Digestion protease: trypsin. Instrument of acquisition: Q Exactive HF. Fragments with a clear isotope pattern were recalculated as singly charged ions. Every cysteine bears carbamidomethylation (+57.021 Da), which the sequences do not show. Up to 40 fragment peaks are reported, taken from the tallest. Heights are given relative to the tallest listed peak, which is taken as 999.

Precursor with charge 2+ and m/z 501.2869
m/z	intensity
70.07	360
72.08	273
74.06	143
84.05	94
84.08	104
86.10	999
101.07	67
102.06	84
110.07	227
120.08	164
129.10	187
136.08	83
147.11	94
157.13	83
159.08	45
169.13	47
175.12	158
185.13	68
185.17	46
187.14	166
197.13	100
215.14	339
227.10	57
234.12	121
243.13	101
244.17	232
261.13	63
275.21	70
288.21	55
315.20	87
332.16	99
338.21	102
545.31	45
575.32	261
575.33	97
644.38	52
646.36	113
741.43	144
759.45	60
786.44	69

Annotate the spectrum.
70.07: imm. P; 84.05: imm. E-H2O; 84.08: imm. K-NH3; 86.10: imm. L/I; 102.06: a1; 129.10: y1-H2O; 136.08: imm. Y; 147.11: y1; 157.13: int LA-CO; 185.13: int LA; 215.14: a2; 243.13: b2; 244.17: y2; 261.13: int PY; 315.20: y3; 332.16: int APY; 338.21: b3-H2O; 575.32: y5; 646.36: y6; 759.45: y7

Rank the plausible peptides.
ELLAPYAPK
Probability correct: 99%

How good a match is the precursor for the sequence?
Referenced to the computed m/z of 501.2869, the error is -0.1 ppm.

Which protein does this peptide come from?
Aminopeptidase N (pepN6, A0ABY3Z650), residues 774 to 782.